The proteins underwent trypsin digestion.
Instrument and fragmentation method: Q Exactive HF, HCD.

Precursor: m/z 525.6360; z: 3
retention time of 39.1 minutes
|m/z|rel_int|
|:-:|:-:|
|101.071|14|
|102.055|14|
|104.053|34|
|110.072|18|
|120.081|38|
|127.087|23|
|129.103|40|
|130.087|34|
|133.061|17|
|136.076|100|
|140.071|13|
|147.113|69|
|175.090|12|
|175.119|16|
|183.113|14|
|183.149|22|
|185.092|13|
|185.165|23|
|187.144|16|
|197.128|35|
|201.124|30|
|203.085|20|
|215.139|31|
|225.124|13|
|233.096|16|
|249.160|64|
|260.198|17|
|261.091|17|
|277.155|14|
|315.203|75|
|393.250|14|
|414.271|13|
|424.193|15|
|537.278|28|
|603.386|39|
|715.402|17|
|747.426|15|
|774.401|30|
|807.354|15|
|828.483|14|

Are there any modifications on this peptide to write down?
Negative.

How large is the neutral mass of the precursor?
Evaluating 3 × (m/z − 1.00728) gives 1573.886 Da.

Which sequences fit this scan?
LSAHQPIITAEVPAK [0.99]

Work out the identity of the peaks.
- 147.11: y1
- 315.20: y3
- 414.27: y4
- 715.40: y7
- 828.48: y8
- 201.12: b2
- 537.28: b5
- 129.10: y1-H2O
- 130.09: y1-NH3
- 183.11: b2-H2O
- 424.19: SAHQ internal
- 101.07: immonium Q
- 102.06: immonium E
- 110.07: immonium H

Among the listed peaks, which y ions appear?
y1, y3, y4, y7 and y8.

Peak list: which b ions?
b2 and b5.

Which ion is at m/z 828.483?
m/z 828.483 is labelled y8, which refers to the last 8 residues (ITAEVPAK), charge 1+.

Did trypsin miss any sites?
None.